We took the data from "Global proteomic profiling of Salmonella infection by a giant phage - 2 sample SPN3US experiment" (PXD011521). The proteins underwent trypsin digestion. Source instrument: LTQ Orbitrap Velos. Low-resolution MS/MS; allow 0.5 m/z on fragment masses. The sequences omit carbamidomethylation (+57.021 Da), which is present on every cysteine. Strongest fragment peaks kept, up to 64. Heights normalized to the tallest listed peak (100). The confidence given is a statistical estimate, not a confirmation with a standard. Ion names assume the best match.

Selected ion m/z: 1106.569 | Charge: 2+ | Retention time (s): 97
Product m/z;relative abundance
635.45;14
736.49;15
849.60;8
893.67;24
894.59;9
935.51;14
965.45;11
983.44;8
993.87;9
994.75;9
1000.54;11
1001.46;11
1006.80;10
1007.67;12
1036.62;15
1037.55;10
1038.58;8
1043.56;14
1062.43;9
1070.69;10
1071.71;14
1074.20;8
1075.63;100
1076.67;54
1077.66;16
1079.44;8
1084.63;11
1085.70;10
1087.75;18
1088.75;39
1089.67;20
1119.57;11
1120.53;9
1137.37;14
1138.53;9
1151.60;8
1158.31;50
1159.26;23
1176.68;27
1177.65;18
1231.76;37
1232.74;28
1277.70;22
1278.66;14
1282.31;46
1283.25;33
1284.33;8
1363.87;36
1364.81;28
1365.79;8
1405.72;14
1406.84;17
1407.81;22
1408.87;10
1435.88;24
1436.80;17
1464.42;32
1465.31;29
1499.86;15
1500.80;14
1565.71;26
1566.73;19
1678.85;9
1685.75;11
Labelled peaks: 635.45 = y5; 736.49 = y6; 849.60 = y7; 1075.63 = y9; 1176.68 = y10; 1277.70 = y11; 1405.72 = y12; 1565.71 = y13; 1678.85 = y14; 935.51 = b8; 1036.62 = b9; 1119.57 = b10-H2O; 1037.55 = b9 isotope; 1076.67 = y9 isotope; 1177.65 = y10 isotope; 1278.66 = y11 isotope; 1566.73 = y13 isotope
Best candidate: YDLAALCQTTPELTSFLIR
Certainty: 99%
Competing matches: n/a
Calculated monoisotopic mass: 2211.1246 Da | Explained intensity: 32% | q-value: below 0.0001